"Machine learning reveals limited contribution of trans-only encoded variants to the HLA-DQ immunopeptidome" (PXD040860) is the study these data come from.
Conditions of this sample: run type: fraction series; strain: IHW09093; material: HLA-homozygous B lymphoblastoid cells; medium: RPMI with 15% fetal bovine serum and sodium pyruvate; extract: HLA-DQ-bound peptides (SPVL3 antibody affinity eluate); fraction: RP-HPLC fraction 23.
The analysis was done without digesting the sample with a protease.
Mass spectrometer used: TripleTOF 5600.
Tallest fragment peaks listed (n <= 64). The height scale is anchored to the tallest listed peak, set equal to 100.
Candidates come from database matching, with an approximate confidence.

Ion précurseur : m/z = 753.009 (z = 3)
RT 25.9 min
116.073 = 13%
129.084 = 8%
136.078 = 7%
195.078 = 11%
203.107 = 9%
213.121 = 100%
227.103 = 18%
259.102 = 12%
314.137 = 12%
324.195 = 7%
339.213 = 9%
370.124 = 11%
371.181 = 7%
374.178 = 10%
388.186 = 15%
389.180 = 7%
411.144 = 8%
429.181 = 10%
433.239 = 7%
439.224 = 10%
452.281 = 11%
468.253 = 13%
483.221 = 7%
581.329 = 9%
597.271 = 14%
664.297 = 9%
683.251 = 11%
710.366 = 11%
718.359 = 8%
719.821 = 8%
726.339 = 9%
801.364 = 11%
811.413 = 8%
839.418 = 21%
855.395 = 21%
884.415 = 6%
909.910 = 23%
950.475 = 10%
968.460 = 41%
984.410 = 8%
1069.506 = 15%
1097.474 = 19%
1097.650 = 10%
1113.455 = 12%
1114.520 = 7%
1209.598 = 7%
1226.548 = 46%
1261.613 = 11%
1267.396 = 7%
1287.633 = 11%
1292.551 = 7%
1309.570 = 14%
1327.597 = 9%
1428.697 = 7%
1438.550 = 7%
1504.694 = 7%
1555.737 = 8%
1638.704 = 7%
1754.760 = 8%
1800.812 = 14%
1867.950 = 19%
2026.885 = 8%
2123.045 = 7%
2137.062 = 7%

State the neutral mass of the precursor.
In daltons, 2256.005, from (m/z − 1.00728) × 3.

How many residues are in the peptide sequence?
The peptide is 19 residues long.

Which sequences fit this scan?
IPIQEEEEEETETNFPEPP
P(correct): 99%
Alternatives: none close

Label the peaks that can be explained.
213.121 is y2+ | 439.224 is y4+ | 452.281 is b4+ | 581.329 is b5+ | 710.366 is b6+ | 801.364 is y7+ | 839.418 is b7+ | 968.460 is b8+ | 1226.548 is b10+ | 1309.570 is b11-H2O+ | 1327.597 is b11+ | 1800.812 is b15-H2O+ | 2026.885 is b17-H2O+

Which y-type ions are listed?
y2, y4 and y7.

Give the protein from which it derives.
B-lymphocyte antigen CD20 (MS4A1, P11836), residues 265 to 283.

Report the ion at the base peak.
Peak m/z 213.121 -> y2+: the last 2 residues (PP), charge 1+.